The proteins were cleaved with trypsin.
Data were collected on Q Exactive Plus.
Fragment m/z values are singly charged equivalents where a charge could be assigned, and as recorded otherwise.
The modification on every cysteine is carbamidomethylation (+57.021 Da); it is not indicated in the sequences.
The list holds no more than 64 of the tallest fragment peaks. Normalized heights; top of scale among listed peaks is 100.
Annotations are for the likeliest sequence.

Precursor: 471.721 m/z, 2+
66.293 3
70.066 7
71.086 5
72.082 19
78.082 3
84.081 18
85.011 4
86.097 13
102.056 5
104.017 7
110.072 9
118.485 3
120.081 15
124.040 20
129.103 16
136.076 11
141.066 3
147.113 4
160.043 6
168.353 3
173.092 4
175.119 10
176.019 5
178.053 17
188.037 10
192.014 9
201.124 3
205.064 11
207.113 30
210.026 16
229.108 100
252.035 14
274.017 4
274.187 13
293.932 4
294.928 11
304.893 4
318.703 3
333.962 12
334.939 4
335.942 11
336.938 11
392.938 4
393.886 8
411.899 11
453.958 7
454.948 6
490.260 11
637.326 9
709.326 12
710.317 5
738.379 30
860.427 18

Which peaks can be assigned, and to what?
{"175.119": "y1", "274.187": "y2", "490.260": "y4", "637.326": "y5", "738.379": "y6", "205.064": "b2", "141.066": "b2-CH4SO", "72.082": "imm. V", "102.056": "imm. E", "120.081": "imm. F"}

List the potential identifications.
GM[Oxidation]TFSEVR, very strong

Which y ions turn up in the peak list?
y1, y2, y4, y5 and y6.

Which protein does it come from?
VWFA domain-containing protein (SAMN05444388_10998, A0A1M5S2Z8), residues 37 to 44; the same sequence is also encoded elsewhere (other genes: 1).